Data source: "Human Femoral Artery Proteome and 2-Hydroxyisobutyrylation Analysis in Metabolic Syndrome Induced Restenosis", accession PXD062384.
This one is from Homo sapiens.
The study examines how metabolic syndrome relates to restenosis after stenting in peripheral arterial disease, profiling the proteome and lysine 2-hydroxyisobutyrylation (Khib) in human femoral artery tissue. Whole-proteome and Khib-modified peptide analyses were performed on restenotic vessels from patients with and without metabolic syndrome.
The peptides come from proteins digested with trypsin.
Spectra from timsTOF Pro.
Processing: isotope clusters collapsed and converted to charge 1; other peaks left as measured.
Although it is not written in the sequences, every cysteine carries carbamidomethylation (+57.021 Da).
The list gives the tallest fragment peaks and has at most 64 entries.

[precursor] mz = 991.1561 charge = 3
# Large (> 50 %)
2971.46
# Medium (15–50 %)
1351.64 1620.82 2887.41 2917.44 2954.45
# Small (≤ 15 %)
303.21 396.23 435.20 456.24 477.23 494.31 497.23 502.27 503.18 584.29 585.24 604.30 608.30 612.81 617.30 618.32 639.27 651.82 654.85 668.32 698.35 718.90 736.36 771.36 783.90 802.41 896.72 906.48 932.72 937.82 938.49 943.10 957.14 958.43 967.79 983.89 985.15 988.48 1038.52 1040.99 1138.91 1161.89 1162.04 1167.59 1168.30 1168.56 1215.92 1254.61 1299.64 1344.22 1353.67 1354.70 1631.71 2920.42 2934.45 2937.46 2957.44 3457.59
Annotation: 584.29 y10++, 608.30 b4+, 668.32 b10-H2O++, 771.36 y6+, 802.41 b13-NH3++, 985.15 precursor-H2O+++, 1254.61 y11+, 1351.64 y12+, 1353.67 b10+, 1620.82 b13+, 2971.46 precursor+
Putative peptide: GYPK[Hex]LLQDEFPGIPSPLDAAVECHR (confidence 0.25); else another sequence or form (confidence 0.75)